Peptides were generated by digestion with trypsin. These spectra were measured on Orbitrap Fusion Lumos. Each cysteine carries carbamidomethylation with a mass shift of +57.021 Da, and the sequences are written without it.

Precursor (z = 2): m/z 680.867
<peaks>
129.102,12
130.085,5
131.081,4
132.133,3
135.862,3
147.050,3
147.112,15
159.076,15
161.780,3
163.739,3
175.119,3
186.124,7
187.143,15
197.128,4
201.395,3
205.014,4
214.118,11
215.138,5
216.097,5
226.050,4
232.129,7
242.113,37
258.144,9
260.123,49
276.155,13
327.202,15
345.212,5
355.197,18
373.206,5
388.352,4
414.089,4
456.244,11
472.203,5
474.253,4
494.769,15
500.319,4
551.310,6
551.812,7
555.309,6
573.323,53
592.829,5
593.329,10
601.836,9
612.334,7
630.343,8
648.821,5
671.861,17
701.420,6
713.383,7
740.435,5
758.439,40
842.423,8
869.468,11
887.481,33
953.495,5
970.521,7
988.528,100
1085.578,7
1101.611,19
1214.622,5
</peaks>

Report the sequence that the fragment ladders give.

For the precursor at m/z 680.867 in charge state 2+, the neutral mass is 1359.719 Da.

We read the y series from the C-terminus, starting from water plus a proton (19.018):
y1 147.112: +128.094 = K
y2 276.155: +129.043 = E
y(n) 573.323: +297.168 = a gap, not read here
y(n) 701.420: +128.097 = K
y(n) 758.439: +57.019 = G
y(n) 887.481: +129.042 = E
y(n) 988.528: +101.047 = T
y(n) 1101.611: +113.083 = L/I
From the last y ion to the whole peptide (MH+): 259.12 = a gap (could be C(+57.02) + V, or K + M, or M + Q, in either order)

From a start of one proton (1.007), the b ions read from the N-terminal end:
b2 159.076: +158.069 = a gap (could be A + S, or G + T, in either order)
b3 260.123: +101.047 = T
b4 373.206: +113.083 = L/I
b5 474.253: +101.047 = T
b(n) 1085.578: +611.325 = a gap, not read here
b(n) 1214.622: +129.044 = E
Remaining mass between the last b ion and MH+ - H2O: 128.09 = K

The steps fix (158.069 Da)TLTEGK(297.168 Da)EK, where a mass stands for residues that they leave open. Leu and Ile weigh the same, so both are written L.

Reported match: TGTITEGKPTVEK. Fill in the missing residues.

- TG: calculated 158.069, observed 158.069
- PTV: calculated 297.169, observed 297.168
Total: 1359.725 Da calculated, 1359.719 Da from the precursor.

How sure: confident, 99%
Fragment assignments:
- 988.528: y9
- 573.323: y5
- 260.123: b3
- 758.439: y7
- 242.113: b3-H2O
- 887.481: y8
- 1101.611: y10
- 355.197: b4-H2O
- 671.861: parent-H2O++
- 327.202: internal KPT
- 494.769: y9++
- 147.112: y1
- 187.143: internal TI-CO
- 159.076: b2
- 276.155: y2
- 129.102: y1-H2O
- 869.468: y8-H2O
- 456.244: b5-H2O
- 601.836: y11++
- 258.144: y2-H2O
- 630.343: y12++
- 186.124: internal GK
- 1085.578: b11
- 232.129: a3
- 970.521: y9-H2O
- 551.812: y10++ 13C
- 551.310: y10++
- 701.420: y6
- 555.309: y5-H2O
- 215.138: internal TI
- 130.085: y1-NH3
- 345.212: a4
- 592.829: y11-H2O++
- 373.206: b4
- 740.435: y7-H2O
- 1214.622: b12
- 474.253: b5
- 131.081: a2
- 197.128: internal TI-H2O